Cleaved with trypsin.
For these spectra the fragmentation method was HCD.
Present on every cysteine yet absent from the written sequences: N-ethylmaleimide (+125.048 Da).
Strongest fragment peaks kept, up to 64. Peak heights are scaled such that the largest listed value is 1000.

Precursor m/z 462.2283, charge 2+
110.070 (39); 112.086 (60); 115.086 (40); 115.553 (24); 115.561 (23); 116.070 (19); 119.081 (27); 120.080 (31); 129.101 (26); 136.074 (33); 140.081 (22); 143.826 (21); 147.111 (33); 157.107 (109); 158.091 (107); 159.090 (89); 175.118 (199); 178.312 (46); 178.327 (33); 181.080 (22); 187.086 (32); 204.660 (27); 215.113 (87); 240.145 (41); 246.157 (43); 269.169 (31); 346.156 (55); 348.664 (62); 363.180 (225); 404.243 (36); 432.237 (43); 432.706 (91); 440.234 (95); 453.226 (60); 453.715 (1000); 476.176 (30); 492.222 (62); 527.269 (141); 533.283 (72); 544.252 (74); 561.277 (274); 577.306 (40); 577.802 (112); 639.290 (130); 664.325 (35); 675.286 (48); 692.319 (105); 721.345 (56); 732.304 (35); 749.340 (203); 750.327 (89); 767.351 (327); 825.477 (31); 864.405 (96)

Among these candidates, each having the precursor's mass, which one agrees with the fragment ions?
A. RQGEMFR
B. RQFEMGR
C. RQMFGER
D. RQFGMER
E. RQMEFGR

The answer is B. Tally of matched b and y ions: 5 for A, 9 for B, 4 for C, 6 for D and 5 for E.

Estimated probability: 99%
Peak identities:
- 453.72: parent-NH3^2+
- 767.35: y6
- 561.28: b4
- 363.18: y3
- 749.34: b6
- 175.12: y1
- 639.29: y5
- 157.11: y1-H2O
- 158.09: y1-NH3
- 692.32: b5
- 750.33: y6-NH3
- 215.11: y2-NH3
- 544.25: b4-NH3
- 533.28: a4
- 492.22: y4
- 112.09: immonium R-NH3
- 453.23: parent-H2O^2+
- 721.35: a6
- 346.16: y3-NH3
- 675.29: b5-NH3
- 432.24: b3
- 404.24: a3
- 664.33: a5
- 732.30: b6-NH3
- 120.08: immonium F